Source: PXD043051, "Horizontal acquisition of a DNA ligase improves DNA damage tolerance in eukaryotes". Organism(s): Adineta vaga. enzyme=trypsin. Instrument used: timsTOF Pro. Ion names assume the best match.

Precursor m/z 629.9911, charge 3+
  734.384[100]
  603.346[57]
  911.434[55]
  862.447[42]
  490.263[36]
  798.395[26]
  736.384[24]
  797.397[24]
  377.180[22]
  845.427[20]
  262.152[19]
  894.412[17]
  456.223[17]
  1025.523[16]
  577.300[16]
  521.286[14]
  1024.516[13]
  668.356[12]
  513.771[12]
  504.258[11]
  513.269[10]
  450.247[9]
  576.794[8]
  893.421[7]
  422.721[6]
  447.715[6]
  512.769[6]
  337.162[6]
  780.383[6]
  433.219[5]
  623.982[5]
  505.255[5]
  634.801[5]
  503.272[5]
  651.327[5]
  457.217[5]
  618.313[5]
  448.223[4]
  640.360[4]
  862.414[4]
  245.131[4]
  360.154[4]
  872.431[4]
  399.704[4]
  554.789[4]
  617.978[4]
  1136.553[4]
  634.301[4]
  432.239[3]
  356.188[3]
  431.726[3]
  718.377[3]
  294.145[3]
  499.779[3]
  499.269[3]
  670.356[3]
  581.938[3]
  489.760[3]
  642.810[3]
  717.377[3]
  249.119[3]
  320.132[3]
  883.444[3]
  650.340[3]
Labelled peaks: 262.152 [y2+ +SR], 377.180 [y3+ +D], 490.263 [y4+ +L], 603.346 [y5+ +L], 337.162 [b3+ +QAH], 450.247 [b4+ +I], 521.286 [b5+ +A], 668.356 [b6+ +F], 797.397 [b7+ +E], 911.434 [b8+ +N], 456.223 [b8++], 360.154 [y3-NH3+], 320.132 [b3-NH3+], 432.239 [b4-H2O+], 433.219 [b4-NH3+], 503.272 [b5-H2O+], 504.258 [b5-NH3+], 650.340 [b6-H2O+], 651.327 [b6-NH3+], 893.421 [b8-H2O+], 894.412 [b8-NH3+], 447.715 [b8-NH3++], 634.301 [b11-H2O++], 640.360 [a6+], 883.444 [a8+], 623.982 [precursor-H2O+++], 634.801 [b11-H2O++ isotope]
ID: QAHIAFENVQM[Oxidation]LLDSR
How sure: probable
Modifications: oxidation on M11
Formula: C81H130N24O26S
Monoisotopic mass: 1886.9309 Da
Matched intensity: 48%
Cleavages seen: 10 of 15
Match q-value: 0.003